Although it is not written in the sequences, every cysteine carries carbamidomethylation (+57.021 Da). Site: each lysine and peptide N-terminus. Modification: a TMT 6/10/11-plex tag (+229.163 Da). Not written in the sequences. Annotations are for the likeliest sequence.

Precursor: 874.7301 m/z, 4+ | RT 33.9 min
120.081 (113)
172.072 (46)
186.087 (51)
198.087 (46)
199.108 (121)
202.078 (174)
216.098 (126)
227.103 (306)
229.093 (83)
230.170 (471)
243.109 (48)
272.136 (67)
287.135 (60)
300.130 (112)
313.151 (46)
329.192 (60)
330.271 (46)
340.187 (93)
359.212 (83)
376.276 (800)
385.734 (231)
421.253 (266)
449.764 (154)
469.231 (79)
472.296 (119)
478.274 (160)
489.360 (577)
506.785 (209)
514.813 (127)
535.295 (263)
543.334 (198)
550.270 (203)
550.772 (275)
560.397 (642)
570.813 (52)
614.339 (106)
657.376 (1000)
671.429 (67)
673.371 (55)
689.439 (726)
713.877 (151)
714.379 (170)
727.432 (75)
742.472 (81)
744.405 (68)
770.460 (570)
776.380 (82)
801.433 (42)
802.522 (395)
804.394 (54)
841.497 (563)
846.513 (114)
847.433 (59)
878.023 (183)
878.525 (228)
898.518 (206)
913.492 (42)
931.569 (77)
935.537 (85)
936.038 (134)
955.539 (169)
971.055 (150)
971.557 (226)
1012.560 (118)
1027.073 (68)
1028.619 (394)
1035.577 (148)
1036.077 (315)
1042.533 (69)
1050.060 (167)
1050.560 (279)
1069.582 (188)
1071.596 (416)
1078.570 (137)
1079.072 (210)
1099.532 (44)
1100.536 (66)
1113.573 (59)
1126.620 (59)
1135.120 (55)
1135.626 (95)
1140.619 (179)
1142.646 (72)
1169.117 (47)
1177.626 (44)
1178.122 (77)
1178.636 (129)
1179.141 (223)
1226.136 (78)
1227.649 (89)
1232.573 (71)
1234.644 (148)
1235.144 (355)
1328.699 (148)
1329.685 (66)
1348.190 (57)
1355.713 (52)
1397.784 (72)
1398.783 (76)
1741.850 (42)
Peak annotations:
y1 +K: 376.276
y2 +L: 489.360
y3 +A: 560.397
y4 +E: 689.439
y5 +I: 802.522
y6 +E: 931.569
y7 +P: 1028.619
y7++: 514.813
y11: 1397.784
y12++ +K: 878.023
y13++ +D: 935.537
y14++ +A: 971.055
y15++ +E: 1035.577
y17++ +QA: 1135.120
y18++ +S: 1178.636
b1 +E: 359.212
b2 +L: 472.296
b3 +A: 543.334
b4 +N: 657.376
b5 +I: 770.460
b6 +A: 841.497
b7 +G: 898.518
b8 +G: 955.539
b9 +G: 1012.560
b10 +G: 1069.582
b11 +A: 1140.619
b12 +S: 1227.649
b13 +Q: 1355.713
b17: 1741.850
b18++ +K: 1050.060
b19++ +G: 1078.570
b21++ +PT: 1177.626
b22++ +N: 1234.644
y4-H2O: 671.429
y17-NH3++: 1126.620
b21-NH3++: 1169.117
b22-NH3++: 1226.136
internal GGG: 172.072
internal AN: 186.087
internal SQ-H2O: 198.087
internal PT: 199.108
internal SQ: 216.098
internal PE: 227.103
internal GGGG: 229.093
internal AGGG: 243.109
internal ASQ: 287.135
internal PTN: 313.151
internal PEI: 340.187
internal PEIE: 469.231
internal EADK: 673.371
tag ion: 230.170
y12++ isotope: 878.525
y13++ isotope: 936.038
y14++ isotope: 971.557
y15++ isotope: 1036.077
b18++ isotope: 1050.560
b19++ isotope: 1079.072
y17++ isotope: 1135.626
b21++ isotope: 1178.122
y18++ isotope: 1179.141
b22++ isotope: 1235.144
y11 isotope: 1398.783
Best hit: ELANIAGGGGASQAEADKGPTNPEIEALK - 0.99
Formula: C142[13C]12H254N37[15N]3O51; Mass error: +2.5 ppm; Matched intensity: 74%; Bonds covered: 27 of 28; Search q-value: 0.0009; Specificity: one end was not made by the enzyme; Stretches of unproven order: P20-T21

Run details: Sample from Chryseobacterium sp. P567. Sample conditions: strain: WX1; material: cells; time: 24 h; medium: doxycycline degradation medium. Cleaved with trypsin. Peptides were fragmented with HCD and the spectra were recorded on Orbitrap Exploris 480.